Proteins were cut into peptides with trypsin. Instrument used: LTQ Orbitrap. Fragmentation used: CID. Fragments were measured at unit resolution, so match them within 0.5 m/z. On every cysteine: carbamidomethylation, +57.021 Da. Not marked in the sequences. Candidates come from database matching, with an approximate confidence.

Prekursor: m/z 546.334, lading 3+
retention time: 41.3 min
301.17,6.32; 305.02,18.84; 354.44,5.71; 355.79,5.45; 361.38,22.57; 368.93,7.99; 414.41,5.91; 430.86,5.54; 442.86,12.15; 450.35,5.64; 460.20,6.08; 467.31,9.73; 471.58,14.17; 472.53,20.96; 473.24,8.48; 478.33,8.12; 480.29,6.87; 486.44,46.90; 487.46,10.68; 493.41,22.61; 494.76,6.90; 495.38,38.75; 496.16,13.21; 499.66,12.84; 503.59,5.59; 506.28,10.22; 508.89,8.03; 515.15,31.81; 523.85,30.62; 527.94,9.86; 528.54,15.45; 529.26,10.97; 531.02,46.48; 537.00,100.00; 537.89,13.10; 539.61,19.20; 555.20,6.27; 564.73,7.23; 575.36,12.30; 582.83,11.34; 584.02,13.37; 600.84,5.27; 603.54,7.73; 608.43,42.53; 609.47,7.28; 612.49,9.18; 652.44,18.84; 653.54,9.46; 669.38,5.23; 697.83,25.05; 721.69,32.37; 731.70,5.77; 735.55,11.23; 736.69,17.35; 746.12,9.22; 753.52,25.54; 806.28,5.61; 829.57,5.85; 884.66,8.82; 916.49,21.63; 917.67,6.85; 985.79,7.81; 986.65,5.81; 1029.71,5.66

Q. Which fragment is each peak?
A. 301.17 is y3 | 414.41 is y4 | 471.58 is y5 | 608.43 is y6 | 305.02 is y6^2 | 721.69 is y7 | 361.38 is y7^2 | 884.66 is y8 | 442.86 is y8^2 | 985.79 is y9 | 493.41 is y9^2 | 539.61 is b5 | 652.44 is b6 | 753.52 is b7 | 916.49 is b8 | 1029.71 is b9 | 515.15 is b9^2 | 584.02 is b10^2 | 612.49 is b11^2 | 697.83 is b13^2 | 746.12 is b14^2 | 735.55 is b7-H2O | 603.54 is b11-H2O^2 | 609.47 is y6+i | 653.54 is b6+i | 917.67 is b8+i | 986.65 is y9+i

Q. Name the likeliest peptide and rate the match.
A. RVVIALTYIHGIGPK - 99%

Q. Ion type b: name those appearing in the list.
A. b5, b6, b7, b8, b9, b10, b11, b13 and b14.

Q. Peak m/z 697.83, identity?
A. The ion observed at m/z 697.83 is b13^2. It represents the first 13 residues (RVVIALTYIHGIG), charge 2+.

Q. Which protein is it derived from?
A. Small ribosomal subunit protein uS13 (rpsM, Q1MIB9), residues 14 to 28.